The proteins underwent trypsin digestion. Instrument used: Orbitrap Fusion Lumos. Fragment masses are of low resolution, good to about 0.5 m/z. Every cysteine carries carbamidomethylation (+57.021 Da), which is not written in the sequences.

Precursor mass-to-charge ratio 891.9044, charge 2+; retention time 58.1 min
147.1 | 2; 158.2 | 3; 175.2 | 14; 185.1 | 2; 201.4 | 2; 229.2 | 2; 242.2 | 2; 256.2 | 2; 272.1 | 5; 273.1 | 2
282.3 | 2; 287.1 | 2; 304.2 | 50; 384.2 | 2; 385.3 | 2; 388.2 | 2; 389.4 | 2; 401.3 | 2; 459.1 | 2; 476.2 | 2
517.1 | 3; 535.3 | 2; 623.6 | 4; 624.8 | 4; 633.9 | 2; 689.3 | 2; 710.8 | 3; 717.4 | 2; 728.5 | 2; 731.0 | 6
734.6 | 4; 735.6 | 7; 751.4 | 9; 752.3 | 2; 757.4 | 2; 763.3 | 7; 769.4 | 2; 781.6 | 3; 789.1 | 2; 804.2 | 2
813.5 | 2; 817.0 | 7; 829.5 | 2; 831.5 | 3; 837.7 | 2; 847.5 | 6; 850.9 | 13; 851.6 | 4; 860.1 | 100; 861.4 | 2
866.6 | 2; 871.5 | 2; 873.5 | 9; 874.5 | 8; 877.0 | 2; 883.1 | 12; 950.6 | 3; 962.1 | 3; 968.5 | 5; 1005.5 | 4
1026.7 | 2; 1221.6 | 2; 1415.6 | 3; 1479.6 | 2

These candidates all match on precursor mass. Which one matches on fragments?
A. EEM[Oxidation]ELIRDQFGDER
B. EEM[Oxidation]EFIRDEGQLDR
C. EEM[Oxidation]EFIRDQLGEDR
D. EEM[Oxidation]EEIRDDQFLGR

EEM[Oxidation]ELIRDQFGDER, candidate A. Number of matched b and y ions: 13 for A, 7 for B, 7 for C and 6 for D.

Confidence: 0.99
Explained peaks: 158.2 is y1-17; 175.2 is y1; 287.1 is y2-17; 304.2 is y2; 388.2 is b3-18; 476.2 is y4; 517.1 is b4-18; 624.8 is y10^2; 689.3 is y11^2; 751.4 is y6; 752.3 is y6 isotope; 883.1 is precursor-18^2; 1005.5 is y8-17